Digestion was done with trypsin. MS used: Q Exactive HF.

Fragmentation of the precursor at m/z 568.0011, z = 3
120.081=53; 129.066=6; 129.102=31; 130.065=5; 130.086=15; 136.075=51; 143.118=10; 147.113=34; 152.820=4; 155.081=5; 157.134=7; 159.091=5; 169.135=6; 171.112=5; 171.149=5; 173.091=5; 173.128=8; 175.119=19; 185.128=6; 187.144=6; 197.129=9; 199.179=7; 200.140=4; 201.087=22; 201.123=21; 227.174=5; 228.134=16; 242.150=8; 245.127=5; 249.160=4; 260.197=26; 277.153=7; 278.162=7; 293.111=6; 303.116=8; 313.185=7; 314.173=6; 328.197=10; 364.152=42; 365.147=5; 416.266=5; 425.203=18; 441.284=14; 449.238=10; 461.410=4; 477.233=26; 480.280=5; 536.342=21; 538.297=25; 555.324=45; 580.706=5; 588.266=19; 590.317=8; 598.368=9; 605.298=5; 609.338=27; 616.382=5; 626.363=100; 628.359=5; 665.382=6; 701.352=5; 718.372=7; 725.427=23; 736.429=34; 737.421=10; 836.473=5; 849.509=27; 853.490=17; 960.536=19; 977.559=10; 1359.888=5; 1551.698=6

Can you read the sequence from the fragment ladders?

The precursor m/z of 568.0011 at charge 3+ translates to a neutral mass of 1700.981 Da.

y-ion series, C-terminus onward, starting at 19.018 (water plus a proton):
y1 147.113: +128.095 = K
y2 260.197: +113.084 = L/I
y4 536.342: +276.145 = possibly L/I + Y
y5 665.382: +129.040 = E
y6 736.429: +71.047 = A
y7 849.509: +113.080 = L/I
y8 977.559: +128.050 = Q
Final y -> MH+: 724.43 = an unread stretch

Here is the b series, read from the N-terminus and starting from a proton (1.007):
b(n) 328.197: +327.190 = an unread stretch
b(n) 441.284: +113.087 = L/I
b(n) 555.324: +114.040 = N
b(n) 626.363: +71.039 = A
b(n) 725.427: +99.064 = V
b(n) 853.490: +128.063 = Q

Reading, N- to C-terminus: {327.190}LNAVQLAE{276.145}LK (unresolved stretches are given as masses). L stands for leucine or isoleucine, which have the same mass.

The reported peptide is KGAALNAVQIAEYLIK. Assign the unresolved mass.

- KGAA: calculated 327.191, observed 327.190
- YL: calculated 276.147, observed 276.145
Total: 1700.983 Da calculated, 1700.981 Da from the precursor.

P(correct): 99%
Annotation: 120.08 b3-H2O(2+) | 129.07 internal GA | 129.10 y1-H2O | 130.09 y1-NH3 | 136.08 imm. Y | 143.12 internal AV-CO | 147.11 y1 | 157.13 internal AL-CO | 171.11 internal AV | 173.09 internal AE-CO | 185.13 internal AL | 187.14 y3(2+) | 199.18 internal LI-CO | 200.14 internal LN-CO | 201.09 internal AE | 227.17 internal LI | 228.13 internal LN | 242.15 internal QI | 249.16 internal YL-CO | 260.20 y2 | 277.15 internal YL | 278.16 b6(2+) | 293.11 internal EY | 313.19 internal QIA | 314.17 internal IAE | 328.20 b4 | 364.15 internal AEY | 441.28 b5 | 477.23 internal IAEY | 480.28 y8-H2O(2+) | 536.34 y4 | 538.30 b6-NH3 | 555.32 b6 | 598.37 a7 | 609.34 b7-NH3 | 626.36 b7 | 665.38 y5 | 725.43 b8 | 736.43 y6 | 836.47 b9-NH3 | 849.51 y7 | 853.49 b9 | 960.54 y8-NH3 | 977.56 y8